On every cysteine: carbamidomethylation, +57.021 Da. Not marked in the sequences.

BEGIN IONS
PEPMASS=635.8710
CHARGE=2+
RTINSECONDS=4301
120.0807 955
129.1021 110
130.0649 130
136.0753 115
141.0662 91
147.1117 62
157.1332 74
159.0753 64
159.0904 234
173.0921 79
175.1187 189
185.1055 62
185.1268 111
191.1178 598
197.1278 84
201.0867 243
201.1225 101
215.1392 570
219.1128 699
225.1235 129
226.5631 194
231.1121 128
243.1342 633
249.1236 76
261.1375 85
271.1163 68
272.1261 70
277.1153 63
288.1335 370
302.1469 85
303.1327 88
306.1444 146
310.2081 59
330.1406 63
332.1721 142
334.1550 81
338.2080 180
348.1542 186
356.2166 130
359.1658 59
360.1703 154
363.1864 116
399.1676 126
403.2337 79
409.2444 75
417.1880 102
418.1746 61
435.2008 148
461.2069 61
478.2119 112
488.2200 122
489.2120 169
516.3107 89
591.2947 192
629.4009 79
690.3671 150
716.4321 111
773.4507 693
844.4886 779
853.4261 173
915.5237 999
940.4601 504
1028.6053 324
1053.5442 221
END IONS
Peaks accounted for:
y1 +R 175.1187
y3 +VE 403.2337
y4 +I 516.3107
y5 +L 629.4009
y6 +S 716.4321
y7 +G 773.4507
y8 +A 844.4886
y9 +A 915.5237
y10 +I 1028.6053
b2 +EL 243.1342
b3 +I 356.2166
b2-H2O 225.1235
b3-H2O 338.2080
b4-H2O 409.2444
a2 215.1392
Best match: ELIAAGSLIVER
Certainty: almost certain, 99%
Modifications: none
Calculated monoisotopic mass: 1269.7293 Da
Error: -1.4 ppm
Intensity explained: 38%
Protein: Replicative DNA helicase (Ferpe_0238, H9UA44)
Location: 111-122
Observed mass: 1269.727 Da
Order taken from the database: E1-L2, V10-E11
Apparently also in the isolation window: AFISYVIDSEK, 2+, precursor 636.33. Ions: y1 147.1117, b2 219.1128, y3 363.1864, y4 478.2119, y5 591.2947, y6 690.3671, y7 853.4261, y8 940.4601, y9 1053.5442

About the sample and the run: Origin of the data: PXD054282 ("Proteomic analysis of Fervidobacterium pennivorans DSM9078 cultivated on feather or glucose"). The sample was prepared from Fervidobacterium pennivorans DSM 9078. Sample conditions: strain: DSM 9078; genome: CP003260. Digest: trypsin. Tandem mass spectra were obtained on Orbitrap Exploris 480.